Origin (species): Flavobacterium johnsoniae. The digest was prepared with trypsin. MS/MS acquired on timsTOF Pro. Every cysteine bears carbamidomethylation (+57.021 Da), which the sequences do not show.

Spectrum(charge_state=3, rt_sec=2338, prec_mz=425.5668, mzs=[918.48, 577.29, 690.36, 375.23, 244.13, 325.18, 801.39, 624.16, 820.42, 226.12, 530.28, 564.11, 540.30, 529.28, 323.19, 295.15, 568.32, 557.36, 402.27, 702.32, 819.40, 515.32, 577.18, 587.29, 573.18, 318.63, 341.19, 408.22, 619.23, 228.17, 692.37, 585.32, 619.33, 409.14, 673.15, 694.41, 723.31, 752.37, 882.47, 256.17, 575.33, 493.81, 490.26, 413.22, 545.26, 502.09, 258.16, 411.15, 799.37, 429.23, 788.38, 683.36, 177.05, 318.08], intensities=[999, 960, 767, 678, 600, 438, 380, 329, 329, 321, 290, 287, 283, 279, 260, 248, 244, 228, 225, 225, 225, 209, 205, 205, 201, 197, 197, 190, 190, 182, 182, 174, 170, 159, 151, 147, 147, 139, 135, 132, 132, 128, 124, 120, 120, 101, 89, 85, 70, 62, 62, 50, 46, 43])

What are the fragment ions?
[(375.23, "y3"), (490.26, "y4"), (577.29, "y5"), (690.36, "y6"), (819.40, "y7"), (918.48, "y8"), (585.32, "b5"), (244.13, "y2-18"), (801.39, "y7-18"), (882.47, "b8-18"), (429.23, "internal VEIS")]

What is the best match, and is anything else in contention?
IDKVEISDLDK (prob. 0.99)

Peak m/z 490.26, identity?
The annotation at m/z 490.26 is y4, which stands for the last 4 residues (DLDK), charge 1+.